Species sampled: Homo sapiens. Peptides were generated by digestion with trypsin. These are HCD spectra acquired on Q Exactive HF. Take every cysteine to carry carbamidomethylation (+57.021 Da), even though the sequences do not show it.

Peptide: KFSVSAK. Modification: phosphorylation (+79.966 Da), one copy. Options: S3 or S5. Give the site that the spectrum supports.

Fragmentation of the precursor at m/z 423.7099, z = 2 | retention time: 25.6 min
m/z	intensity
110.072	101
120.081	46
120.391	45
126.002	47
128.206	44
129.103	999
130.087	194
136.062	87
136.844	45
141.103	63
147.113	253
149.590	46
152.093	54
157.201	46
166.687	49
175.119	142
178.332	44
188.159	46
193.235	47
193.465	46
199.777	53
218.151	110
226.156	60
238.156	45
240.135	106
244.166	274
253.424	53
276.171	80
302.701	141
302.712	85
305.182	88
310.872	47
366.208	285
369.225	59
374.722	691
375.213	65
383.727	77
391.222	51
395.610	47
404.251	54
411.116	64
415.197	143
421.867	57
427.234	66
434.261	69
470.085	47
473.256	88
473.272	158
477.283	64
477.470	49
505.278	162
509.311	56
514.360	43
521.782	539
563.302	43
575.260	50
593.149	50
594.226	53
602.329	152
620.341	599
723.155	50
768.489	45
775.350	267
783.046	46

The modified site is S3, giving KFS[Phospho]VSAK. Placement on S3 fits y3 at 305.182 and y4 at 404.251; placement on S5 does not.

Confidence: very high, 99%
Labelled peaks: y1-H2O (129.103); precursor-H3PO4(2+) (374.722); y6-H3PO4 (620.341); y1 (147.113); y1-NH3 (130.087); y5-H3PO4 (473.272); b6-H3PO4 (602.329); precursor-NH3(2+) (415.197); y2 (218.151); y3 (305.182); b2 (276.171); y4 (404.251); Imm-F (120.081)